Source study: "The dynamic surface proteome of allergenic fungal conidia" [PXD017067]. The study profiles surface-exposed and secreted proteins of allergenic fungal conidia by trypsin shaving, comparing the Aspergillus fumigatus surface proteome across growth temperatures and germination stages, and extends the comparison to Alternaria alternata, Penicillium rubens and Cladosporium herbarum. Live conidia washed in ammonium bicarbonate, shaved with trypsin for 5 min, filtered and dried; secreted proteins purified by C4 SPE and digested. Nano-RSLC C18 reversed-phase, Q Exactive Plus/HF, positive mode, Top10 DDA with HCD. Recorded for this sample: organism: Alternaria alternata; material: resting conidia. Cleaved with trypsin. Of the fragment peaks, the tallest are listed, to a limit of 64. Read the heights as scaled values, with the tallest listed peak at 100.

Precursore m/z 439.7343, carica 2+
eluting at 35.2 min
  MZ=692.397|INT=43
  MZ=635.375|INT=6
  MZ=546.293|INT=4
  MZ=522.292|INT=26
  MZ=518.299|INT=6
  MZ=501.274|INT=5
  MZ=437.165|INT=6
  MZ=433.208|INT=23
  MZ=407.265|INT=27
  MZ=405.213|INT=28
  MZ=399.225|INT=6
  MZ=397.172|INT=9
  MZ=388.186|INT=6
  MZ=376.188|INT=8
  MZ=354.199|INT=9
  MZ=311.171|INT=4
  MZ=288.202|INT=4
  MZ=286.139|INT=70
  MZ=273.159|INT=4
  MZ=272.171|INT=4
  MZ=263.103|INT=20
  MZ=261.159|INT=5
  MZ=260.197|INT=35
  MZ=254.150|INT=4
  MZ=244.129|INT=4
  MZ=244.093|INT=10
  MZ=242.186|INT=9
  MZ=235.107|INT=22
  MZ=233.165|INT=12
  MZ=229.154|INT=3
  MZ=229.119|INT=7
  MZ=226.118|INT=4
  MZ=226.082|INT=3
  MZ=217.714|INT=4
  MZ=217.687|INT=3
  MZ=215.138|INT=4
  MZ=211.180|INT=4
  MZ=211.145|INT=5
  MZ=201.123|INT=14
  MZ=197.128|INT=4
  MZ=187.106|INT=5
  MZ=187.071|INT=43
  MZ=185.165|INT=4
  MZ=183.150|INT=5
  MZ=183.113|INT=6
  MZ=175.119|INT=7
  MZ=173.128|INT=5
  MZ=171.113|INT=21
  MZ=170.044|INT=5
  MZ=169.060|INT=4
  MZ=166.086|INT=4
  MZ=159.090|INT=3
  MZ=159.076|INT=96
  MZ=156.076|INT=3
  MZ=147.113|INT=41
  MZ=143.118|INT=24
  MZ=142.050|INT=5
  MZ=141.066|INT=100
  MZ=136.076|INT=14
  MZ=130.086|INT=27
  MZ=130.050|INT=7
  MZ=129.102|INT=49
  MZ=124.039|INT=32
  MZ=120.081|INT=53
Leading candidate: GEGLDFLK (prob. 0.99)
Mods: none
Monoisotopic mass: 877.4545 Da
Precursor mass error: -0.6 ppm
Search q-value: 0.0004
Measured neutral mass: 877.454 Da
Explained peaks:
159.076	a2+
286.139	internal GLD
120.081	Imm-F
129.102	y1-H2O+
692.397	y6+
187.071	b2+
147.113	y1+
260.197	y2+
407.265	y3+
130.086	y1-NH3+
522.292	y4+
433.208	internal GLDF
244.093	b3+
242.186	y2-H2O+
376.188	internal LDF
635.375	y5+
169.060	b2-H2O+
226.082	b3-H2O+